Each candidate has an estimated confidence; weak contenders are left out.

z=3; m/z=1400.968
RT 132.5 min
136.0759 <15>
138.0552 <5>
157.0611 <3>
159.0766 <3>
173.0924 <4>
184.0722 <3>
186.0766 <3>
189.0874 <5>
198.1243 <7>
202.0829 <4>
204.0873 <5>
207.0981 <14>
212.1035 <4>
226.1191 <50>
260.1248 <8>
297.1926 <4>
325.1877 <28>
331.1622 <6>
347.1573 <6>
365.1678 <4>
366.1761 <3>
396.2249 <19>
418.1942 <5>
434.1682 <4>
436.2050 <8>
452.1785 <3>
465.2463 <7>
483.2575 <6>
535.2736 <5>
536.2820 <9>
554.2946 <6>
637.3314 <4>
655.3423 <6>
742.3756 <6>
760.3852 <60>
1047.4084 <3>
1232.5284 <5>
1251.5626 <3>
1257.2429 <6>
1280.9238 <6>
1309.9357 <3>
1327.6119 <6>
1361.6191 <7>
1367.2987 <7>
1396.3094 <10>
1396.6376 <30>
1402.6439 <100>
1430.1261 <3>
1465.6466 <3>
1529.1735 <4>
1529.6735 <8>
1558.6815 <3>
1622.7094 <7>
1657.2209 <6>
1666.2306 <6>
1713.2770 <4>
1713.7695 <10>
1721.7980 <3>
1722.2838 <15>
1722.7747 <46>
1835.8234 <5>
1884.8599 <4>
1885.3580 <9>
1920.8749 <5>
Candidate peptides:
1) (+57.02)-GSYSYTNTDGKPETITYFADETGYHAQGESIPQVASATS (prob. 40%)
Measured neutral mass: 4199.882 Da
Peak labels:
mz,ion
136.0759,imm(Y)
184.0722,b2-H2O
189.0874,y2-H2O
202.0829,b2
207.0981,y2
260.1248,y3-H2O
325.1877,internal-PQV
331.1622,internal-ASAT
347.1573,y4-H2O
365.1678,y4
396.2249,internal-PQVA
418.1942,y5-H2O
434.1682,b4-H2O
436.2050,y5
452.1785,b4
483.2575,internal-PQVAS
535.2736,y6
554.2946,internal-PQVASA
742.3756,y8-H2O
760.3852,y8
1558.6815,b14

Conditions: The biological source of the sample is Bombyx mori. Silkworm proteins, HILIC-enriched and trypsin-digested in solution (or gel bands in-gel digested), run on an Ultimate 3000 nano-HPLC with PepMap precolumn and a Q Exactive HF by LC-MS/MS. The sample: extract: HILIC glycopeptide enrichment, trypsin in-solution digest. Proteins were digested with trypsin. Spectra from Q Exactive HF, fragmentation method HCD.